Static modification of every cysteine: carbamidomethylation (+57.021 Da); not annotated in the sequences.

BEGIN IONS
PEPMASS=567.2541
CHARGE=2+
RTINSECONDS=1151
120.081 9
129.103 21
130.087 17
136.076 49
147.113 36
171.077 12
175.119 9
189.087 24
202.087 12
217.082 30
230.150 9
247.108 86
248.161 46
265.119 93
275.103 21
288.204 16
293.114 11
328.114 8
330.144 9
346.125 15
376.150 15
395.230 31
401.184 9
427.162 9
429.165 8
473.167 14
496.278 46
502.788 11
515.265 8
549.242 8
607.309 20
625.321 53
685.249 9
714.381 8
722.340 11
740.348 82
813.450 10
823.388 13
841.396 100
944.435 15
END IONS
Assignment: EYTDETFTK (prob. 0.99)
Modified residues: none
Chemical formula: C50H72N10O20
Mass error: +1.1 ppm
Intensity explained: 75%
Cleavages seen: 7 of 8
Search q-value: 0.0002
Order not shown by the fragments: E1-Y2
Interpreted peaks: y1 = 147.113; y2 = 248.161; y3 = 395.230; y4 = 496.278; y5 = 625.321; y6 = 740.348; y7 = 841.396; b2 = 293.114; y1-H2O = 129.103; y1-NH3 = 130.087; y2-H2O = 230.150; y5-H2O = 607.309; y6-H2O = 722.340; y7-H2O = 823.388; b2-H2O = 275.103; b3-H2O = 376.150; a2 = 265.119; internal-TD-CO = 189.087; internal-TD = 217.082; internal-TDE-H2O = 328.114; internal-TDE = 346.125; imm F = 120.081; imm Y = 136.076

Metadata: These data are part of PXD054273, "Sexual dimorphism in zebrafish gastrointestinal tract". The sample under study is from Danio rerio. Proteins were digested with trypsin. The peptide ions were fragmented by HCD; the mass spectrometer was Q Exactive HF.